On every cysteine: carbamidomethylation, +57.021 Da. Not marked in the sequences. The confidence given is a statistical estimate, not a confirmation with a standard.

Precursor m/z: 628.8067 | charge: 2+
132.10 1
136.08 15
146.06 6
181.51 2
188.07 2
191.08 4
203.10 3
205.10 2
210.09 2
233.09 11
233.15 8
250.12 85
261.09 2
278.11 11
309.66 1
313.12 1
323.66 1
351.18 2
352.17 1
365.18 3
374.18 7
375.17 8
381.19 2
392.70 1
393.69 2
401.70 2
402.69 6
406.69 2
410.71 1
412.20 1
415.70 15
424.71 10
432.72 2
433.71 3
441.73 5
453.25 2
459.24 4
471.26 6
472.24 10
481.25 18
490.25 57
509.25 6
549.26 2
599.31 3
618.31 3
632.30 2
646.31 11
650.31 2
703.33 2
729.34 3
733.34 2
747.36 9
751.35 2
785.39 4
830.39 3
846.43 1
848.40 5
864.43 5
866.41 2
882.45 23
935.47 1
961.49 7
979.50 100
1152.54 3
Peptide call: NYPPWQHTTL - confident
Modifications: none
Intensity explained: 76%
Bonds covered: 7 of 9
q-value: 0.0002
Protein match: Leucine--tRNA ligase, cytoplasmic (LARS1, Q9P2J5)
Residues: 943-952
Organism: Homo sapiens
Cleavage: one end was not made by the enzyme
Peak labels: 132.10 = y1, 136.08 = imm(Y), 203.10 = internal TT, 233.15 = y2, 250.12 = a2, 261.09 = b2-17, 278.11 = b2, 375.17 = b3, 381.19 = internal PPW, 412.20 = internal PWQ, 432.72 = y7-18^2+, 441.73 = y7^2+, 453.25 = y4-18, 471.26 = y4, 481.25 = y8-18^2+, 490.25 = y8^2+, 509.25 = internal PPWQ, 549.26 = internal PWQH, 599.31 = y5, 646.31 = internal PPWQH, 650.31 = internal PWQHT, 747.36 = internal PPWQHT, 751.35 = internal PWQHTT, 785.39 = y6, 864.43 = y7-18, 882.45 = y7, 961.49 = y8-18, 979.50 = y8

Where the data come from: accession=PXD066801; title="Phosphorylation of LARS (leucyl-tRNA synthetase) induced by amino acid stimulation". Taxonomy: Homo sapiens. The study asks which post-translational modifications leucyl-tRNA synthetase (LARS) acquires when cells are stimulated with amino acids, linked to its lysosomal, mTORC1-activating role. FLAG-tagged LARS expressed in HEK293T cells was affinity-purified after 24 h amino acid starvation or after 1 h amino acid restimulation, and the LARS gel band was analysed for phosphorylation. Sample conditions: strain: HEK293T; material: cells; genotype: overexpression of FLAG-tagged LARS; extract: anti-FLAG affinity purification, in-gel digest of LARS band. Cleaved with trypsin. Instrument used: Orbitrap Eclipse.